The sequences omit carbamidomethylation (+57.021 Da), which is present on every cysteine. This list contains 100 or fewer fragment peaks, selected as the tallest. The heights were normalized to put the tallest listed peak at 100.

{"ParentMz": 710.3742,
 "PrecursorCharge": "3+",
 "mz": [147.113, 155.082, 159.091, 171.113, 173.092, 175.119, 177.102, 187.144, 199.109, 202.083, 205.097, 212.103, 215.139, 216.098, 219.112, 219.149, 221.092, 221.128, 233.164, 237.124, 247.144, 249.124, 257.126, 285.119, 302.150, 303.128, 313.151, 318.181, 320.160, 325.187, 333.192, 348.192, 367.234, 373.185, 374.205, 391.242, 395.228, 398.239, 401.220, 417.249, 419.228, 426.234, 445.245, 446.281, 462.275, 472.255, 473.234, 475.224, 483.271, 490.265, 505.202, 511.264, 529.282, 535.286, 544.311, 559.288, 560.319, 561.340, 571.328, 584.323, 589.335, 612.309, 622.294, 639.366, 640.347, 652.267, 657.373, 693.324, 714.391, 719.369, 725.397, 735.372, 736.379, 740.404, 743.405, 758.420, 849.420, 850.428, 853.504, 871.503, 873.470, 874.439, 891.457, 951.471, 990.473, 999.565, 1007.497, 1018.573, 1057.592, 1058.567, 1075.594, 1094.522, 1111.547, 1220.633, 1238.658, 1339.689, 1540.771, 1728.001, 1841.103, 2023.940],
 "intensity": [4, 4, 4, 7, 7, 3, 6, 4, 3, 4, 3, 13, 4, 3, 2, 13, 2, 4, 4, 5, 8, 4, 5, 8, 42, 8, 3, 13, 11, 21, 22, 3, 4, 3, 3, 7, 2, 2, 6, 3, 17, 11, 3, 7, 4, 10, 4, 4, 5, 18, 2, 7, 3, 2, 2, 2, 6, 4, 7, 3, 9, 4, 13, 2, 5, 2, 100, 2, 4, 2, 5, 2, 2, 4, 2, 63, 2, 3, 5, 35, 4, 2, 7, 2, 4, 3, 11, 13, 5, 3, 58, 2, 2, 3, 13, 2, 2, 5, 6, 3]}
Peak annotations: 147.113: y1+ +K; 333.192: y2+ +W; 446.281: y3+ +L; 560.319: y4+ +N; 657.373: y5+ +P; 758.420: y6+ +T; 871.503: y7+ +L; 1018.573: y8+ +F; 1075.594: y9+ +G; 1238.658: y10+ +Y; 1540.771: y13+ +SNT; 173.092: b2+ +AT; 320.160: b3+ +F; 419.228: b4+ +V; 490.265: b5+ +A; 589.335: b6+ +V; 891.457: b9+ +SNT; 1111.547: b11+ +YG; 640.347: y5-NH3+; 740.404: y6-H2O+; 1057.592: y9-H2O+; 1058.567: y9-NH3+; 155.082: b2-H2O+; 302.150: b3-H2O+; 401.220: b4-H2O+; 472.255: b5-H2O+; 571.328: b6-H2O+; 874.439: b9-NH3+; 1094.522: b11-NH3+; 462.275: a5+; 561.340: a6+; 171.113: int. VA; 177.102: int. GF-CO; 187.144: int. LT-CO; 199.109: int. TP; 202.083: int. SN; 205.097: int. GF; 212.103: int. PN; 215.139: int. LT; 216.098: int. NT; 219.149: int. FV-CO; 221.092: int. YG; 221.128: int. TF-CO; 247.144: int. FV; 249.124: int. TF; 285.119: int. SNT-H2O; 303.128: int. SNT; 313.151: int. TPN; 318.181: int. FVA; 325.187: int. PNL; 348.192: int. TFV; 417.249: int. FVAV; 426.234: int. LTPN; 511.264: int. PNLW; 159.091: W immonium
Call: ATFVAVSNTYGFLTPNLWK (prob. 0.99)
Molecular formula: C102H149N23O27 | Calculated monoisotopic mass: 2128.0993 Da | Explained intensity: 80% | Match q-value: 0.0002 | Protein match: Small ribosomal subunit protein uS5 (BJF96_g712, A0A2J8FMG1) | Location: 221-239

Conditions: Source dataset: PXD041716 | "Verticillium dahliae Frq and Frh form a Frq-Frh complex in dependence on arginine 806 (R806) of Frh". Sample from Verticillium dahliae JR2. Protease used: trypsin. MS/MS acquired on Q Exactive HF. Fragment peaks have been charge-reduced to 1+ wherever their charge could be determined.